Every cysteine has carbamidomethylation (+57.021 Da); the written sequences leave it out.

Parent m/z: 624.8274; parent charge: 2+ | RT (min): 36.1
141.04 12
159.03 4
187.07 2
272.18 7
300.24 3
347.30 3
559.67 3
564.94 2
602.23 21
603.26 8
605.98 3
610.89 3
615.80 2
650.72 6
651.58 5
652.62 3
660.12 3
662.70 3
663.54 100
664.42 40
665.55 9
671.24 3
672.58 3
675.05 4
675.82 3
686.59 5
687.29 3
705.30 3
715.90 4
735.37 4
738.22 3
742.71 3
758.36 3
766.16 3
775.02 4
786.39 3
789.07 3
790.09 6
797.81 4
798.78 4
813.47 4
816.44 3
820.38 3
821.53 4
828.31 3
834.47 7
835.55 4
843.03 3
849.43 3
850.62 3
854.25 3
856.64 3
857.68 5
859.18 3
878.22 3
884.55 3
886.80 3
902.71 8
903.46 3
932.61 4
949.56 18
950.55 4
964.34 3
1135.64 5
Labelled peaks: {"y3": 347.30, "y8": 834.47, "y9": 949.56, "y10": 1135.64, "b2": 300.24, "b8": 902.71, "y8-H2O": 816.44, "y9-NH3": 932.61, "b8-H2O": 884.55, "a2": 272.18, "W immonium": 159.03, "y8 iso1": 835.55, "y9 iso1": 950.55}
Peptide: IWDSTDALSLK, 90%
Molecular formula: C56H89N13O19
Error: +0.4 ppm
Intensity explained: 18%
Bond coverage: 4 of 10
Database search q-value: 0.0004
From protein: Dihydrolipoyl dehydrogenase (lpdA, P57303)
Precursor neutral mass: 1247.640 Da
Order not shown by the fragments: S4-L8, S9-K11

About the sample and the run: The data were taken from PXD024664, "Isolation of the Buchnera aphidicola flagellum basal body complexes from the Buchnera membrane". The sample comes from Buchnera aphidicola str. APS (Acyrthosiphon pisum). Experimental condition: strain: APS (symbiont of Acyrthosiphon pisum); material: Buchnera cells isolated from pea aphids; host: Acyrthosiphon pisum line LSR1, 4th instar. Peptides were generated by digestion with trypsin. Note that the instrument was Orbitrap Fusion. The fragment scans are low resolution (about ±0.5 m/z).